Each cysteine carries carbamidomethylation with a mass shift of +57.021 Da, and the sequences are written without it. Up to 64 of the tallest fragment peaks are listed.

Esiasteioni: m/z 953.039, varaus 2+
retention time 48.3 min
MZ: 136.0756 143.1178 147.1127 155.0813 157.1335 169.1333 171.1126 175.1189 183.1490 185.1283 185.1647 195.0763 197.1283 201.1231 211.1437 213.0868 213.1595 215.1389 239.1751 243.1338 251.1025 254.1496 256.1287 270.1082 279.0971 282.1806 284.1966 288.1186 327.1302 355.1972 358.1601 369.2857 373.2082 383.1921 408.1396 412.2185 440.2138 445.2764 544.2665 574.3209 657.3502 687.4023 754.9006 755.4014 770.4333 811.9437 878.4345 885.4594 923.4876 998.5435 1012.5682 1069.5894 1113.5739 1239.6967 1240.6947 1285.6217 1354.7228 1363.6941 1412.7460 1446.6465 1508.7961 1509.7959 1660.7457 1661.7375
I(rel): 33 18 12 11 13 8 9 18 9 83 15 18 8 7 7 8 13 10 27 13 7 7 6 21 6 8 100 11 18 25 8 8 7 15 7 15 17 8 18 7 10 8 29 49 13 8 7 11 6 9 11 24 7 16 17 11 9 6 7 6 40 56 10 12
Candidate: IAVLPGDGIGPEVIEQAVK
Certainty: near certain, 99%
Not ruled out: n/a
Modified residues: none; Calculated monoisotopic mass: 1904.0619 Da; Share of listed intensity explained: 53%; Protein's organism: Acetivibrio thermocellus; Measured neutral mass: 1904.063 Da
Fragment ions: y1 (147.11) | a2 (157.13) | b2 (185.13) | int PGD (270.11) | b3 (284.20) | int PGDG (327.13) | int LPGD (383.19) | int PGDGI (440.21) | y4 (445.28) | y5 (574.32) | y6 (687.40) | y15 2+ (754.90) | y15 2+ 13C (755.40) | y9 (1012.57) | y10 (1069.59) | y12 (1239.70) | y12 13C (1240.69) | y13 (1354.72) | y15 (1508.80) | y15 13C (1509.80)
Probably co-isolated: ETGILEDYYITNCGDDIDLIMTHR [z=3] - y1 (175.12) | b3 (288.12) | y4 (544.27) | y5 (657.35) | y6 (770.43) | y7 (885.46) | y8 (998.54) | y9 (1113.57) | y11 (1285.62) | y14 (1660.75)

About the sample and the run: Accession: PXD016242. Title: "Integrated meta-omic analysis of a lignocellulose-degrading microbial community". Experimental condition: organism: SEM1b microbial consortium (Ruminiclostridium thermocellum, Coprothermobacter proteolyticus, Methanothermobacter thermautotrophicus and others); material: cells from culture; medium: spruce cellulose medium; time: 13 h. The proteins had been digested by trypsin. Recorded with HCD fragmentation (instrument: Q Exactive).